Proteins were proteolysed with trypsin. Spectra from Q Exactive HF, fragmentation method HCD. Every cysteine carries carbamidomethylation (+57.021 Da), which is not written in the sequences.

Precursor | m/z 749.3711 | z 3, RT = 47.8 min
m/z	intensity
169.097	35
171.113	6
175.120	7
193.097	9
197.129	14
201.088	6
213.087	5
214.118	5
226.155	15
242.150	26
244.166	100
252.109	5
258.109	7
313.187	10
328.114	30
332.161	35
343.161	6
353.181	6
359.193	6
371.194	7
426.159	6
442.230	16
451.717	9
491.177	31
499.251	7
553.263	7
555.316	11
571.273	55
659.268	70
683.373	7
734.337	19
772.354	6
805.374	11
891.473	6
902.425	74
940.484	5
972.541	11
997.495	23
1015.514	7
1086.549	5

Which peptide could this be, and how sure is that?
  AAVAELQEQGYALPAYPDDPK: high

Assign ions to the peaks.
{"PA internal": 169.10, "AV internal": 171.11, "AE internal": 201.09, "PD internal": 213.09, "y2-H2O+": 226.16, "b3+": 242.15, "y2+": 244.17, "QE internal": 258.11, "b4+": 313.19, "PDD internal": 328.11, "PAY internal": 332.16, "ELQ-H2O internal": 353.18, "y3+": 359.19, "ELQ internal": 371.19, "b5+": 442.23, "y8++": 451.72, "YPDD internal": 491.18, "y9-H2O++": 499.25, "y5-H2O+": 553.26, "b6+": 555.32, "y5+": 571.27, "PAYPDD internal": 659.27, "b7+": 683.37, "y6+": 734.34, "y7+": 805.37, "y8+": 902.43, "b10+": 997.50, "y9+": 1015.51, "y10+": 1086.55}

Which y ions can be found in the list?
y2, y3, y5, y6, y7, y8, y9 and y10.

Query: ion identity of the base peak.
The peak at m/z 244.166 is assigned to y2+, which represents the last 2 residues (PK), charge 1+.

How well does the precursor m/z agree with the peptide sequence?
Against the calculated m/z of 749.3707, the error is +0.5 ppm.

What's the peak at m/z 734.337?
The peak at m/z 734.337 is assigned to y6+, which represents the last 6 residues (YPDDPK), charge 1+.